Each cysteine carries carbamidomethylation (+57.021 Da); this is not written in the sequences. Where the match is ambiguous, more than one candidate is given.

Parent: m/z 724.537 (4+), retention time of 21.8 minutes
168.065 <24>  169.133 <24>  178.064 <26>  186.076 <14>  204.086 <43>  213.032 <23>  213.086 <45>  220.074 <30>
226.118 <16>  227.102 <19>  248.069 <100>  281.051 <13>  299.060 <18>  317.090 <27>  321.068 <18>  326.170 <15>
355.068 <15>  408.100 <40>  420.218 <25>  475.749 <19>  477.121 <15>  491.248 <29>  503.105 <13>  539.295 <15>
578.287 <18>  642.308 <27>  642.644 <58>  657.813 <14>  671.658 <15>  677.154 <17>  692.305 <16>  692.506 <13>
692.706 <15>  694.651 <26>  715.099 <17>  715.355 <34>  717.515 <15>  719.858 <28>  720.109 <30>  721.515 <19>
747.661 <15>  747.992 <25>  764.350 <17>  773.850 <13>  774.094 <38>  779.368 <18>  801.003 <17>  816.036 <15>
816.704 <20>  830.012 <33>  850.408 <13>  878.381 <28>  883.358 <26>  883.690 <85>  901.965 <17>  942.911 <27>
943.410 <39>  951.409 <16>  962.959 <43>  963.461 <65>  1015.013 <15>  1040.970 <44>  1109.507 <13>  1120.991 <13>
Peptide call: SCCSCCPVGCAKCAQGCICKGASEK
Match confidence: 90%
Bond coverage: 9 of 24
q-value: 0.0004
Precursor neutral mass: 2894.119 Da
Peaks accounted for: 248.069 b2 | 1040.970 y19^2 | 408.100 b3 | 943.410 y17^2 13C | 830.012 y22^3 | 220.074 a2 | 491.248 y5 | 942.911 y17^2 | 883.358 y23^3 | 747.992 y20^3 13C | 779.368 y7 | 801.003 y21^3 | 477.121 b4-18 | 747.661 y20^3 | 1120.991 y20^2 | 1109.507 y10

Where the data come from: Digestion was done with trypsin. MS/MS fragmentation: HCD.